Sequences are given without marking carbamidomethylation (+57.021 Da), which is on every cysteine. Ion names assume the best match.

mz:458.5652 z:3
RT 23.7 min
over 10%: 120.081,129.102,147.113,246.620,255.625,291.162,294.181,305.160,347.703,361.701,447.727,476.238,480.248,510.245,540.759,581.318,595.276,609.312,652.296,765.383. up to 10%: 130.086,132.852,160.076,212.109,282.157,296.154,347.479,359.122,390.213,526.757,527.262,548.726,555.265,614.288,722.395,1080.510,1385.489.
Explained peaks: 147.113 y_1 +K, 294.181 y_2 +F, 480.248 y_4 +GE, 595.276 y_5 +D, 652.296 y_6 +G, 765.383 y_7 +L, 212.109 b_3++ +HRE, 510.245 b_4 +S, 255.625 b_4++, 609.312 b_5 +V, 305.160 b_5++, 722.395 b_6 +L, 361.701 b_6++, 390.213 b_7++ +G, 447.727 b_8++ +D, 476.238 b_9++ +G, 1080.510 b_10 +E, 540.759 b_10++, 614.288 b_11++ +F, 129.102 y_1-H2O, 130.086 y_1-NH3, 246.620 b_4-H2O++, 296.154 b_5-H2O++, 581.318 a_5, 359.122 internal-GDGE, 120.081 immonium F
Candidate: HRESVLGDGEFK [0.99]
Modifications: none | Elemental formula: C59H92N18O20 | Calculated mass: 1372.6735 Da | Mass error: +0.2 ppm | Cleavages seen: 9 of 11 | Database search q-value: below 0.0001

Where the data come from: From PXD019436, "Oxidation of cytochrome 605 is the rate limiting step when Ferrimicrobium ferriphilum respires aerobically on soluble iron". The sample was sourced from Ferrimicrobium acidiphilum DSM 19497. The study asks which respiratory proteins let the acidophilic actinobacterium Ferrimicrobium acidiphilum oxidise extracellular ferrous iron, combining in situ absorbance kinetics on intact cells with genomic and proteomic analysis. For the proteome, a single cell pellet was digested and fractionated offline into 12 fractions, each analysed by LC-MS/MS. Conditions of this sample: strain: DSM 19497; material: cells. For digestion, trypsin was used. Spectra were acquired by HCD fragmentation; the instrument was Orbitrap Fusion.